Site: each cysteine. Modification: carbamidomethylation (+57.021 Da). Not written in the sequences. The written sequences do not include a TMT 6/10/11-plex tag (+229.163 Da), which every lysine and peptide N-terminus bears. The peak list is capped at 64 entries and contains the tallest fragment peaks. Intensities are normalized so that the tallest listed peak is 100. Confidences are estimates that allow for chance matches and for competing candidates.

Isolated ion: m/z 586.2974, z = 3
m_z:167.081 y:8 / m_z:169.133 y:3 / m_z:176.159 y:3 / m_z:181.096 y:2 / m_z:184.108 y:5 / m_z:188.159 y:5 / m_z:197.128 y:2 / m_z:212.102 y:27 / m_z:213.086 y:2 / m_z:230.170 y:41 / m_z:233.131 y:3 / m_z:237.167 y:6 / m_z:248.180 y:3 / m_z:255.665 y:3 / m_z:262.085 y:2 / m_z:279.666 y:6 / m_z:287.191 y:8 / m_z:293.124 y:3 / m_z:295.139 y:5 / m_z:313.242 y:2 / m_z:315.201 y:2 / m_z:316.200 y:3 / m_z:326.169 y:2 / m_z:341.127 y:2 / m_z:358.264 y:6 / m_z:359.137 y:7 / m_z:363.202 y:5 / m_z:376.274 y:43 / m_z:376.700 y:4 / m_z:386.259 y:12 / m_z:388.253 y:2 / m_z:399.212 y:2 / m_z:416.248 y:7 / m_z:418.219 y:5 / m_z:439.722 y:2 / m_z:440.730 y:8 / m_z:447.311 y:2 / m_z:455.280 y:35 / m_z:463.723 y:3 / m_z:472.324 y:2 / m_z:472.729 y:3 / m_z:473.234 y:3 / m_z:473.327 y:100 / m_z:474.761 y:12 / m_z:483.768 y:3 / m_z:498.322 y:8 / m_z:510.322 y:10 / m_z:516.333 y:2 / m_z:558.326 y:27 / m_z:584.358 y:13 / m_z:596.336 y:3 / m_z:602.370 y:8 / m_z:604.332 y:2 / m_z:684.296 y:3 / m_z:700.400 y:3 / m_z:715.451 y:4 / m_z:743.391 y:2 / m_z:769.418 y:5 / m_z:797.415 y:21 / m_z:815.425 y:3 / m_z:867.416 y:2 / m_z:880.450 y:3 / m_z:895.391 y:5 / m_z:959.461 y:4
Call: GVS(+79.97)MPNM(+15.99)LEPK - near certain
Modifications: phosphorylation on S3 and oxidation on M7
Calculated mass: 1755.8706 Da
Matched intensity: 64%
Cleavages seen: 8 of 10
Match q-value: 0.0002
From protein: Actin-binding LIM protein 1 (ABLIM1, O14639)
Species: Homo sapiens
Measured neutral mass: 1755.870 Da
Residues the ladder does not order: S3-M4, P5-N6
Assigned peaks: int. PN-CO = 184.108, int. PN = 212.102, intact tag = 230.170, y2++ = 237.167, int. NM(+15.99) = 262.085, b1+ = 287.191, a2+ = 358.264, int. PNM(+15.99) = 359.137, y1+ = 376.274, b2+ = 386.259, b3-H3PO4+ = 455.280, y2+ = 473.327, y3-H2O+ = 584.358, y3+ = 602.370, b4+ = 684.296, y4+ = 715.451, b6-H3PO4+ = 797.415, b6+ = 895.391

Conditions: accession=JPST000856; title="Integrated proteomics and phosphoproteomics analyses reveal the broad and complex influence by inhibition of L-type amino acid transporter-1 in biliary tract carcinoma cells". Sample: Homo sapiens. Experimental condition: strain: KKU-100; material: biliary tract cancer cells; extract: IMAC phosphopeptide enrichment. Proteolysis: trypsin. Run on Q Exactive.